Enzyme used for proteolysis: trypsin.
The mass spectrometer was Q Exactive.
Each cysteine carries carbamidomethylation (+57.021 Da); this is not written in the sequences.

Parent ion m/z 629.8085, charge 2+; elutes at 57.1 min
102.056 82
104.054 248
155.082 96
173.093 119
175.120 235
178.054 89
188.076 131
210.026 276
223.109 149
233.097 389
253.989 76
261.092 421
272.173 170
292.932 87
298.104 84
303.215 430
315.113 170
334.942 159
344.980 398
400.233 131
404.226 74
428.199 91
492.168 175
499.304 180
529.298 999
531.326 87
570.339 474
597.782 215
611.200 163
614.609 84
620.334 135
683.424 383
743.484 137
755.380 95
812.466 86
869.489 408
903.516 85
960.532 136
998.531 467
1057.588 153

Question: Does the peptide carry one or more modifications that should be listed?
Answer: None.

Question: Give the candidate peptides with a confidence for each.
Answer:
1) MEEGEIAVQPR [confident, 99%]

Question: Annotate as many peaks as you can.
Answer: 175.120 [y1 +R], 272.173 [y2 +P], 400.233 [y3 +Q], 499.304 [y4 +V], 570.339 [y5 +A], 683.424 [y6 +I], 812.466 [y7 +E], 869.489 [y8 +G], 998.531 [y9 +E], 261.092 [b2 +ME], 233.097 [a2], 102.056 [immonium E], 104.054 [immonium M]

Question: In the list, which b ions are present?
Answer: b2.